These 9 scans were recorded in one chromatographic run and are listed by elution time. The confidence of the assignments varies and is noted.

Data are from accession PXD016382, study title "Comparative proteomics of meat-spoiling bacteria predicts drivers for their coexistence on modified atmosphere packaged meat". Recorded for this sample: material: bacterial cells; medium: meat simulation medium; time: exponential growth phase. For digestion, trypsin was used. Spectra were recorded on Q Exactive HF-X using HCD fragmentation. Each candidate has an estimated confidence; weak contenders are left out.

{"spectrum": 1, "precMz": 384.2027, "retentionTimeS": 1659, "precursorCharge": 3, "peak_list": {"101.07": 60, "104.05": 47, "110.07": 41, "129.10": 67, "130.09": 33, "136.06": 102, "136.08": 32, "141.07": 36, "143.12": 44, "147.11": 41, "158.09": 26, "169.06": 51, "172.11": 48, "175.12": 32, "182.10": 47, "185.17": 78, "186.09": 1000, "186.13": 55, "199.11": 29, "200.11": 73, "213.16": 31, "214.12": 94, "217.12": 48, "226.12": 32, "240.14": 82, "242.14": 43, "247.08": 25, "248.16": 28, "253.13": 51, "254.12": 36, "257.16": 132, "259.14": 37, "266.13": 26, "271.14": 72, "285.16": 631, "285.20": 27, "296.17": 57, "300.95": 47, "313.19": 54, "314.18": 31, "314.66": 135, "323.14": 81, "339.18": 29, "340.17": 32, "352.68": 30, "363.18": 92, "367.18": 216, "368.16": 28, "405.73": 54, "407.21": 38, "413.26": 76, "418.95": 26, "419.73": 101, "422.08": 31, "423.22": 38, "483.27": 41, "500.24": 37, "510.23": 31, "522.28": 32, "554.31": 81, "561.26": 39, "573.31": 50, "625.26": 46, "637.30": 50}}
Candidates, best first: none found
Precursor neutral mass: 1149.586 Da

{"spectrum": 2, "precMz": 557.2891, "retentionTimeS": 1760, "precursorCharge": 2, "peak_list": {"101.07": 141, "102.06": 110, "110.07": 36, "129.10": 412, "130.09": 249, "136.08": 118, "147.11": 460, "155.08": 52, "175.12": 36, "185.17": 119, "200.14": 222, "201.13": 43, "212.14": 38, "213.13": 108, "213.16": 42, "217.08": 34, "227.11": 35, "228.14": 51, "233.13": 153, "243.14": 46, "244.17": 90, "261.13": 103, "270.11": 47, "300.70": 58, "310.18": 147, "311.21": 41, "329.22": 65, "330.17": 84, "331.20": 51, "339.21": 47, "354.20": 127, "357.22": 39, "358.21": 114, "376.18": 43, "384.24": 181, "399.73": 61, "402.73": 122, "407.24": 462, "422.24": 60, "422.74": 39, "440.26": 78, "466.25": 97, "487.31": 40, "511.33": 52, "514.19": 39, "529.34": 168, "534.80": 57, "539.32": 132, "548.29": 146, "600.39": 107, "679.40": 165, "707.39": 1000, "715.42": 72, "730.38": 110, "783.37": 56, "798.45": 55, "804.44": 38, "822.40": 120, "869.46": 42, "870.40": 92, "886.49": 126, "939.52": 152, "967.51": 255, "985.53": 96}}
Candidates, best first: {"[Gln->pyro-Glu]-QASEDLRSPK": "high"}
Bond coverage: 8 of 9 | Precursor neutral mass: 1112.564 Da
What each peak is:
- 147.11: y1
- 129.10: y1-H2O
- 130.09: y1-NH3
- 548.29: prec-H2O^2+
- 101.07: imm(Q)
- 358.21: y6^2+
- 102.06: imm(E)
- 600.39: y5
- 466.25: y8^2+
- 870.40: b8
- 244.17: y2
- 715.42: y6
- 300.70: y5^2+
- 783.37: b7
- 155.08: a2
- 331.20: y3
- 270.11: b3
- 487.31: y4
- 422.74: y7^2+
- 514.19: b5

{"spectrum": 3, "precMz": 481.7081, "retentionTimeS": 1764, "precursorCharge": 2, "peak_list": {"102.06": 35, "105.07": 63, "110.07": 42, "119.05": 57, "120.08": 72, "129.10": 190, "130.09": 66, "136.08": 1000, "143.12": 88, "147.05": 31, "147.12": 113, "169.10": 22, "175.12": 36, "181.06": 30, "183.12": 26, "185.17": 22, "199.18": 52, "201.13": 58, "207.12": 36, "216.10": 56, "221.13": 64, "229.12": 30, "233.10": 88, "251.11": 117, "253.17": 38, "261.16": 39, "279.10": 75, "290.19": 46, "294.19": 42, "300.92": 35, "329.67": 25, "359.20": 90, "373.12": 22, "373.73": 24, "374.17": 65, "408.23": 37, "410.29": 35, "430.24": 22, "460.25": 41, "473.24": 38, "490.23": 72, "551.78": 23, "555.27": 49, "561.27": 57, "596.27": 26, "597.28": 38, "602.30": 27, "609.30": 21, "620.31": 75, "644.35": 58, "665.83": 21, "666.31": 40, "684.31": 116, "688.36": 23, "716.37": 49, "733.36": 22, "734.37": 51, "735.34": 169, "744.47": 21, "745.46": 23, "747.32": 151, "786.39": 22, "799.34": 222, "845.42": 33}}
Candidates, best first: {"YDEM[Oxidation]NFK": "high"}
Bond coverage: 6 of 6 | Precursor neutral mass: 961.402 Da
What each peak is:
- 136.08: imm(Y)
- 799.34: y6
- 129.10: y1-H2O
- 735.34: y6-CH4SO
- 251.11: a2
- 684.31: y5
- 147.12: y1
- 279.10: b2
- 620.31: y5-CH4SO
- 120.08: imm(F)
- 130.09: y1-NH3
- 555.27: y4
- 294.19: y2
- 666.31: y5-H2O
- 408.23: y3
- 102.06: imm(E)

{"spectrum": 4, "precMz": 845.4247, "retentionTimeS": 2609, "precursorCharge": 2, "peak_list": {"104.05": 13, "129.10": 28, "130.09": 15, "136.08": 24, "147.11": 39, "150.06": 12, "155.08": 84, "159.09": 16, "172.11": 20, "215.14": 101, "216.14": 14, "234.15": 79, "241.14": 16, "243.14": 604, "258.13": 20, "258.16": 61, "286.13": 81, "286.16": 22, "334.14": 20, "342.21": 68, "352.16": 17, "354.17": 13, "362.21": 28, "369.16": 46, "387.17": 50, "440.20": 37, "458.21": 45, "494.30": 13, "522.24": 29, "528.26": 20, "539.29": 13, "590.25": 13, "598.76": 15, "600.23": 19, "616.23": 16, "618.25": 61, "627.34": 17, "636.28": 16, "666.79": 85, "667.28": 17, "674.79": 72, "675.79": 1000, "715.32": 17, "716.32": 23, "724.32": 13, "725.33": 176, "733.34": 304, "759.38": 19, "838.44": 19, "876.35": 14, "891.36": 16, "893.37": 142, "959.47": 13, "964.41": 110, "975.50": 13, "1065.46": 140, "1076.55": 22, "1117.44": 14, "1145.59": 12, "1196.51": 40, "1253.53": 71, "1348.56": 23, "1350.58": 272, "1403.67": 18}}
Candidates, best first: {"TSYYVTHGTADFLSK": "fairly high"}
Bond coverage: 7 of 14 | Precursor neutral mass: 1688.835 Da
What each peak is:
- 234.15: y2
- 147.11: y1
- 129.10: y1-H2O
- 136.08: imm(Y)
- 1076.55: y10
- 334.14: b3-H2O
- 838.44: y8
- 352.16: b3
- 130.09: y1-NH3
- 216.14: y2-H2O
- 975.50: y9
- 494.30: y4
Probable co-eluting peptide: LEVPGMTAC[Carbamidomethyl]PNC[Carbamidomethyl]GASK (2+, m/z 846.39): b2 243.14, b3 342.21, y4 362.21, y5 522.24, y6 636.28, y7 733.34, y8 893.37, y9 964.41, y10 1065.46, y11 1196.51, y12 1253.53, y13 1350.58

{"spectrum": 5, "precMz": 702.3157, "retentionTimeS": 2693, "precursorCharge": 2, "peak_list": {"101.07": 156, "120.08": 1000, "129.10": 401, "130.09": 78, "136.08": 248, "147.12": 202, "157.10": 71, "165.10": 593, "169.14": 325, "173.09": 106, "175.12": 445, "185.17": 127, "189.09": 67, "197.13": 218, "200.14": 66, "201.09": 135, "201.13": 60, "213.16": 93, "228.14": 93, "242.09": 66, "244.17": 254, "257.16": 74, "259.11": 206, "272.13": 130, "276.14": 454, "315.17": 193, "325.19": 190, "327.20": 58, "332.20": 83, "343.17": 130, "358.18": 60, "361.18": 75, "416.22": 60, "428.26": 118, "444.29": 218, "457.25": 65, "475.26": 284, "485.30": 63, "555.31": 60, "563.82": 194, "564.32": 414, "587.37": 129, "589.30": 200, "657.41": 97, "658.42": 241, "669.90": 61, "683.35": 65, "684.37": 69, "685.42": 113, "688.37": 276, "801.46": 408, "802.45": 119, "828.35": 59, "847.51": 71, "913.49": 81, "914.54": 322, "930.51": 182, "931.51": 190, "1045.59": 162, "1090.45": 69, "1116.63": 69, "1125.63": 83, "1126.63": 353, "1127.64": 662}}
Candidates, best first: {"EALDFM[Oxidation]M[Oxidation]AMGQK": "low", "EALDFM[Oxidation]MAM[Oxidation]GQK": "very low", "EALDFMM[Oxidation]AM[Oxidation]GQK": "very low"}
Precursor neutral mass: 1402.617 Da
What each peak is (top candidate):
- 120.08: imm(F)
- 129.10: y1-H2O
- 147.12: y1
- 315.17: y3-NH3
- 101.07: imm(Q)
- 201.09: b2
- 173.09: a2
- 332.20: y3
- 130.09: y1-NH3
- 257.16: y2-H2O
- 1090.45: y9
- 828.35: y7

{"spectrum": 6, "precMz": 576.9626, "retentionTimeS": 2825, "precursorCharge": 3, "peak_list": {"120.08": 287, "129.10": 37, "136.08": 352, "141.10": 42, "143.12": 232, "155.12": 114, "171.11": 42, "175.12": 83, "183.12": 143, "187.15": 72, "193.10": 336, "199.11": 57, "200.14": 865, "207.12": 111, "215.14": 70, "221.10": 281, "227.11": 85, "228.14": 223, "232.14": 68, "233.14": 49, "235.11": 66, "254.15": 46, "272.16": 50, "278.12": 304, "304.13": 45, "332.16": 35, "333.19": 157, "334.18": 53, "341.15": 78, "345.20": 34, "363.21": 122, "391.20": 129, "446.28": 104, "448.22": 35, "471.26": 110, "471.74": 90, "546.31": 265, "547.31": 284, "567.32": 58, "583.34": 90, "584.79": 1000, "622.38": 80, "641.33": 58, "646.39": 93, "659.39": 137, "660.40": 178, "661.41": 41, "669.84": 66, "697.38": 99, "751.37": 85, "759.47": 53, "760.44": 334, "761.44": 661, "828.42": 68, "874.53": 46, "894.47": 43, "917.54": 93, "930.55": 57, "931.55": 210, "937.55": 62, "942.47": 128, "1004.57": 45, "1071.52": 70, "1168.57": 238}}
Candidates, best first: {"NLYGLPENMNHITGR": "high"}
Bond coverage: 13 of 14 | Precursor neutral mass: 1727.866 Da
What each peak is:
- 584.79: y10^2+
- 200.14: a2
- 136.08: imm(Y)
- 1168.57: y10
- 143.12: GL-CO internal
- 228.14: b2
- 333.19: y3
- 391.20: b3
- 942.47: y8
- 363.21: a3
- 446.28: y4
- 697.38: y6
- 471.74: y8^2+
- 583.34: y5
- 227.11: PE internal
- 751.37: y13^2+
- 175.12: y1
- 341.15: PEN internal
- 187.15: IT-CO internal
- 1071.52: y9
- 215.14: IT internal
- 828.42: y7
- 232.14: y2
- 669.84: y12^2+
- 641.33: y11^2+
- 199.11: PE-CO internal
- 334.18: LYG internal
- 272.16: ITG internal
- 254.15: ITG-H2O internal
- 171.11: GL internal
- 448.22: b4
Probable co-eluting peptide: GYGITLGNSLR (2+, m/z 575.82): b2 221.10, b3 278.12, y5 546.31, y6 659.39, y7 760.44, y9 930.55

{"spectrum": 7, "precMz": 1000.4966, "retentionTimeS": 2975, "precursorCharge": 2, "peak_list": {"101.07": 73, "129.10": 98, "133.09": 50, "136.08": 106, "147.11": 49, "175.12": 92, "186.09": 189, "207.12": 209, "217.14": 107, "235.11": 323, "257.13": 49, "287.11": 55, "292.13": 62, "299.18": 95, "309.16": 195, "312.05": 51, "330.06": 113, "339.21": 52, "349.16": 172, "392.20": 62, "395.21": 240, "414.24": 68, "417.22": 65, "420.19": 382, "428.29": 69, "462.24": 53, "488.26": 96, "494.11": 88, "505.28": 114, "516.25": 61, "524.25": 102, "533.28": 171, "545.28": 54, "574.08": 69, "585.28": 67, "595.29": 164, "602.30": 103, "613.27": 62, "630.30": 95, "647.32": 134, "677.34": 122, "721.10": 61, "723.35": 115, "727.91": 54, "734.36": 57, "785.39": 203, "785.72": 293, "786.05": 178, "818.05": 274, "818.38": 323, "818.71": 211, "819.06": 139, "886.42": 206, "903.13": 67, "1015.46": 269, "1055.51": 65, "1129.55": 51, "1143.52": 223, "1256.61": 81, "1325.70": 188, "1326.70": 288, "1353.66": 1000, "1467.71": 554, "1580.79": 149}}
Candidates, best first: {"AYGQINPLQEYQAEGYR": "high"}
Bond coverage: 14 of 16 | Precursor neutral mass: 1998.979 Da
What each peak is:
- 1353.66: y11
- 1467.71: y12
- 420.19: b4
- 235.11: b2
- 1015.46: y8
- 395.21: y3
- 1143.52: y9
- 207.12: a2
- 886.42: y7
- 186.09: GQ internal
- 349.16: YGQ internal
- 533.28: b5
- 595.29: y5
- 1580.79: y13
- 647.32: b6
- 677.34: y11^2+
- 723.35: y6
- 505.28: a5
- 136.08: imm(Y)
- 524.25: y4
- 630.30: b6-NH3
- 299.18: GQI internal
- 175.12: y1
- 1256.61: y10
- 101.07: imm(Q)
- 292.13: b3
- 392.20: a4
- 516.25: b5-NH3
- 734.36: y12^2+
- 462.24: YGQI internal

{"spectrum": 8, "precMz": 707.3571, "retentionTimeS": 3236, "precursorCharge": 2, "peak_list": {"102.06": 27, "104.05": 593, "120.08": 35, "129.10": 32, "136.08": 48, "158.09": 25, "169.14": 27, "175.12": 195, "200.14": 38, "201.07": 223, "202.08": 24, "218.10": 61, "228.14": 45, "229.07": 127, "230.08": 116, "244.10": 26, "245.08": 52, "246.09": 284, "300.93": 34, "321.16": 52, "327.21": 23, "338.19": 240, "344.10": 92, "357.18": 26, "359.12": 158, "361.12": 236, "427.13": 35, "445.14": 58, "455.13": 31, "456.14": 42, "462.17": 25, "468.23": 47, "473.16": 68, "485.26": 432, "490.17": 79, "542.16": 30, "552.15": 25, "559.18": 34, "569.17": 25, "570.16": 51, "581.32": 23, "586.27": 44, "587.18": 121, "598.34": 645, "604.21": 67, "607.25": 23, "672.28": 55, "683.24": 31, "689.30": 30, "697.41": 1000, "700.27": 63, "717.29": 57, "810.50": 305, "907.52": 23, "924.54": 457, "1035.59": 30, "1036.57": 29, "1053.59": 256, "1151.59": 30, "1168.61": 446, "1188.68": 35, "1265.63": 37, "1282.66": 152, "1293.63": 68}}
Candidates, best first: {"MNDENIVLFYR": "high"}
Bond coverage: 10 of 10 | Precursor neutral mass: 1412.700 Da
What each peak is:
- 697.41: y5
- 598.34: y4
- 104.05: imm(M)
- 924.54: y7
- 1168.61: y9
- 485.26: y3
- 810.50: y6
- 246.09: b2
- 1053.59: y8
- 338.19: y2
- 361.12: b3
- 175.12: y1
- 359.12: NDE internal
- 1282.66: y10
- 229.07: b2-NH3
- 587.18: b5-NH3
- 230.08: ND internal
- 344.10: b3-NH3
- 490.17: b4
- 604.21: b5
- 700.27: b6-NH3
- 218.10: a2
- 717.29: b6
- 321.16: y2-NH3
- 245.08: DE internal
- 136.08: imm(Y)
- 468.23: y3-NH3
- 228.14: NI internal
- 200.14: NI-CO internal
- 1265.63: y10-NH3
- 120.08: imm(F)
- 1151.59: y9-NH3
- 1036.57: y8-NH3
- 102.06: imm(E)
- 357.18: ENI internal
- 244.10: EN internal
- 462.17: a4
- 158.09: y1-NH3
- 202.08: ND-CO internal
- 907.52: y7-NH3
- 581.32: y4-NH3
- 327.21: NIV internal

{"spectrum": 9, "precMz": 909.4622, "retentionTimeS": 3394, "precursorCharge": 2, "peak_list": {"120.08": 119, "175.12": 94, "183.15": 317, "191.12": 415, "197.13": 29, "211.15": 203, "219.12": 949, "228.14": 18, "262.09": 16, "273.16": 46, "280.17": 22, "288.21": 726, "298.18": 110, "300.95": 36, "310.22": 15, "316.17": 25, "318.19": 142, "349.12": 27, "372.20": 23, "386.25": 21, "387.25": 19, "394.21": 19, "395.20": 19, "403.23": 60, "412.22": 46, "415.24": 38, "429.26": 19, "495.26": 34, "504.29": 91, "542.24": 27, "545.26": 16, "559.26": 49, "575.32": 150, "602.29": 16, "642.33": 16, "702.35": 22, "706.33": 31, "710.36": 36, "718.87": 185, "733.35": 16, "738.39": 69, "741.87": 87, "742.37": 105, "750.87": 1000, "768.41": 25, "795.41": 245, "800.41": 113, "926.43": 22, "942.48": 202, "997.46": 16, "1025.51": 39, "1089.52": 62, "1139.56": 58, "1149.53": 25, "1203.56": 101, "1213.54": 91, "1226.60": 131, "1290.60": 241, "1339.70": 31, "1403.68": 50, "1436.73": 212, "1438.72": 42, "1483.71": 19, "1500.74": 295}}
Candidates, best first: {"AFVPLSNM[Oxidation]FGYATDLR": "high"}
Bond coverage: 14 of 15 | Precursor neutral mass: 1816.910 Da
What each peak is:
- 750.87: y13^2+
- 219.12: b2
- 288.21: y2
- 191.12: a2
- 183.15: PL-CO internal
- 1500.74: y13
- 795.41: y7
- 1290.60: y11
- 1436.73: y13-CH4SO
- 211.15: PL internal
- 942.48: y8
- 718.87: y13-CH4SO^2+
- 575.32: y5
- 318.19: b3
- 1226.60: y11-CH4SO
- 120.08: imm(F)
- 800.41: y14^2+
- 298.18: PLS internal
- 742.37: y13-NH3^2+
- 1203.56: y10
- 175.12: y1
- 504.29: y4
- 741.87: y13-H2O^2+
- 738.39: y6
- 1089.52: y9
- 403.23: y3
- 1139.56: y10-CH4SO
- 1403.68: y12
- 559.26: PLSNM[Oxidation] internal
- 412.22: PLSN internal
- 1025.51: y9-CH4SO
- 415.24: b4
- 706.33: PLSNM[Oxidation]F internal
- 197.13: VP internal
- 349.12: SNM[Oxidation] internal
- 768.41: y14-CH4SO^2+
- 280.17: PLS-H2O internal
- 702.35: y12^2+
- 387.25: a4
- 1483.71: y13-NH3
- 545.26: y9^2+
- 262.09: NM[Oxidation] internal
- 602.29: y10^2+
- 310.22: VPL internal